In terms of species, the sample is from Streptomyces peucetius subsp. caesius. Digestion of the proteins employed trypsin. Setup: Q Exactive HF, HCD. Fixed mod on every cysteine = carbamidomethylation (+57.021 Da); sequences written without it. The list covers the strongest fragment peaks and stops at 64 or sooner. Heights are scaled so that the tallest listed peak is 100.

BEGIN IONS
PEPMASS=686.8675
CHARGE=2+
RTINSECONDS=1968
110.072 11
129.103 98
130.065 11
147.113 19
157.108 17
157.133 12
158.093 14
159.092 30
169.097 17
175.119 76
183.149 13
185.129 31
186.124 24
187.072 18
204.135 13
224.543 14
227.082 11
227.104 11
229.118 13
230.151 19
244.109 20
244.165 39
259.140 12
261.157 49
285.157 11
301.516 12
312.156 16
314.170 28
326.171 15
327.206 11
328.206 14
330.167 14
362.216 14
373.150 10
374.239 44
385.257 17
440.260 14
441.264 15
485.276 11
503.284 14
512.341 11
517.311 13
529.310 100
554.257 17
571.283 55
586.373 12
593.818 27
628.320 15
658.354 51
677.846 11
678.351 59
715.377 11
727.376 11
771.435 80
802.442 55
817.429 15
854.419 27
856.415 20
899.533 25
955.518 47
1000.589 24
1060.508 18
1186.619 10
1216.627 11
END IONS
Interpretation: WGETKLEPSVAR
Confidence: confident
Modifications: none
Molecular formula: C61H97N17O19
Precursor mass error: +4.2 ppm
Matched intensity: 35%
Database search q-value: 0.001
Source protein: tetrahydrofolate synthase (OGH68_11900, A0ABY6I5K8)
Residues: 83-94
Protein's organism: Streptomyces peucetius
Ions assigned: 175.119 (y1); 529.310 (y5); 658.354 (y6); 771.435 (y7); 899.533 (y8); 1000.589 (y9); 593.818 (y11^2); 244.109 (b2); 373.150 (b3); 715.377 (b6); 157.108 (y1-18); 158.093 (y1-17); 441.264 (y8-18^2); 678.351 (parent-17^2); 159.092 (immonium W)